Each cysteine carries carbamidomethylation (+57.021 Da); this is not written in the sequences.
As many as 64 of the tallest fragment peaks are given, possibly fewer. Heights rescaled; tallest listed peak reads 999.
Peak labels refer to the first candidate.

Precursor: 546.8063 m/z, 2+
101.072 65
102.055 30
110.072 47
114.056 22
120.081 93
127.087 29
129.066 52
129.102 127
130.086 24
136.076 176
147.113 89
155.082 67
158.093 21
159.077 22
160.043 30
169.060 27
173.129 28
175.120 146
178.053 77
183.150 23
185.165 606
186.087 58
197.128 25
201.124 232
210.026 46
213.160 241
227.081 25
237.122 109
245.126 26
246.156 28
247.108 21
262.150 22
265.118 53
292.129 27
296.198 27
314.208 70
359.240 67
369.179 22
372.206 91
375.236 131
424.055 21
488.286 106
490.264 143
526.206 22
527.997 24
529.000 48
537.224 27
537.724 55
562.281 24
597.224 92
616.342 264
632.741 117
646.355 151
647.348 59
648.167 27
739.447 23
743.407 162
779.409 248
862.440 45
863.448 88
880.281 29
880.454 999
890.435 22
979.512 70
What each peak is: 101.07 = imm Q, 102.06 = imm E, 136.08 = imm Y, 158.09 = y1-NH3, 173.13 = internal-VT-CO, 175.12 = y1, 185.17 = a2, 201.12 = internal-VT, 213.16 = b2, 237.12 = internal-TY-CO, 246.16 = y2, 247.11 = internal-TY-H2O, 265.12 = internal-TY, 292.13 = internal-YQ, 296.20 = b3-H2O, 314.21 = b3, 359.24 = y3, 488.29 = y4, 490.26 = y8²⁺, 616.34 = y5, 779.41 = y6, 862.44 = y7-H2O, 880.45 = y7, 979.51 = y8
Candidates, best first:
1. LVTYQEIAR (0.99)
PTMs: none
Formula: C49H81N13O15
Calculated monoisotopic mass: 1091.5975 Da
Precursor mass error: +0.5 ppm
Bond coverage: 8 of 8
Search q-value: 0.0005
Protein match: Putative LysM domain-containing protein (RchiOBHm_Chr6g0280171, A0A2P6PT64)

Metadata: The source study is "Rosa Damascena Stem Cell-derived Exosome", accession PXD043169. Sample source (organism): Rosa x damascena. The sample: material: stem cell-derived exosome; extract: SDS-PAGE in-gel tryptic digest. Enzyme: trypsin. MS/MS acquired on Q Exactive.